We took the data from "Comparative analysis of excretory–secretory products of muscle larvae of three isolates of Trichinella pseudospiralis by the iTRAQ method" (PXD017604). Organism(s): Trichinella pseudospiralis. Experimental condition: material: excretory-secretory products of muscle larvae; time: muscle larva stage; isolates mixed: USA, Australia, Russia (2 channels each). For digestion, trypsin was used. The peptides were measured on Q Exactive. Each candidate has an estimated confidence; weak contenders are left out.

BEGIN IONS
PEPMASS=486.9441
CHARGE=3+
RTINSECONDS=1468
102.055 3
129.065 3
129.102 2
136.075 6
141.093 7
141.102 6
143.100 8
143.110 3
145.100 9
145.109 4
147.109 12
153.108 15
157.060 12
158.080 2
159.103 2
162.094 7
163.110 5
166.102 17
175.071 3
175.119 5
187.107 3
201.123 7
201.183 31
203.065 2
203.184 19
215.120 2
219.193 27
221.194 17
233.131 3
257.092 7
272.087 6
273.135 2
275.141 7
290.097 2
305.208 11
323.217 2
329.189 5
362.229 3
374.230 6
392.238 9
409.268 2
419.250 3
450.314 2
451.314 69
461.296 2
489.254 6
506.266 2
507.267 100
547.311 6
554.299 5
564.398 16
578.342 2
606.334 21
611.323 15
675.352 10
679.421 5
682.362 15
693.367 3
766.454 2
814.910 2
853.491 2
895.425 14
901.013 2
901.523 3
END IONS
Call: [+304.2054]-SDVSSDLK[+304.2054], almost certain, 99%
PTMs: an iTRAQ 8-plex tag on the N-terminus and an iTRAQ 8-plex tag on K8
Chemical formula: C48[13C]14H107N15[15N]2O22
Precursor error: -5.6 ppm
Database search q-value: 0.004
Precursor neutral mass: 1457.810 Da
Residues whose order the peaks leave open: none
Peak annotations: {"internal SS-H2O": 157.060, "internal SS": 175.071, "internal VS": 187.107, "internal SD": 203.065, "internal SSD-H2O": 272.087, "internal SSD": 290.097, "intact tag": 305.208, "b1": 392.238, "y1": 451.314, "b2-H2O": 489.254, "b2": 507.267, "y2": 564.398, "a3": 578.342, "b3": 606.334, "b4-H2O": 675.352, "y3": 679.421, "b4": 693.367, "y4": 766.454, "y5": 853.491, "b6": 895.425}